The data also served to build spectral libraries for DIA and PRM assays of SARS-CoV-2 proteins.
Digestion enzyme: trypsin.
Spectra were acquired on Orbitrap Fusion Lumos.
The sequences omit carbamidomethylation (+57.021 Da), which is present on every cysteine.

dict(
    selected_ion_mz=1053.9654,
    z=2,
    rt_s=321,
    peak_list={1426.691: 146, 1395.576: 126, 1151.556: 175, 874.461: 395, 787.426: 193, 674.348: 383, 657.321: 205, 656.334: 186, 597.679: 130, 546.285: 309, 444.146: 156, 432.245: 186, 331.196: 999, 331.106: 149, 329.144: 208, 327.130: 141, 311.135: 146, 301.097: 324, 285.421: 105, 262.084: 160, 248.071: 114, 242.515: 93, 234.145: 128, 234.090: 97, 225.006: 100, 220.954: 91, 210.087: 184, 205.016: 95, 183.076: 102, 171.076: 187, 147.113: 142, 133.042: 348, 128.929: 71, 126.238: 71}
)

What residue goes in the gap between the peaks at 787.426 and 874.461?
The interval measures 87.035 and matches serine (S), residue mass 87.032.

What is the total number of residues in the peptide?
A total of 20 residues.

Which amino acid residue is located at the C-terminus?
K, that is, lysine.

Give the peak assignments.
147.113 y1+; 234.145 y2+; 331.196 y3+; 432.245 y4+; 546.285 y5+; 674.348 y6+; 787.426 y7+; 874.461 y8+; 1151.556 y10+; 1426.691 y13+; 656.334 y6-H2O+; 657.321 y6-NH3+; 301.097 b3-H2O+; 234.090 int(CT-CO); 248.071 int(SC); 262.084 int(CT); 133.042 imm C(cam)

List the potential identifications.
ASCTSSSSSTNYSIQNTPSK
How sure: confident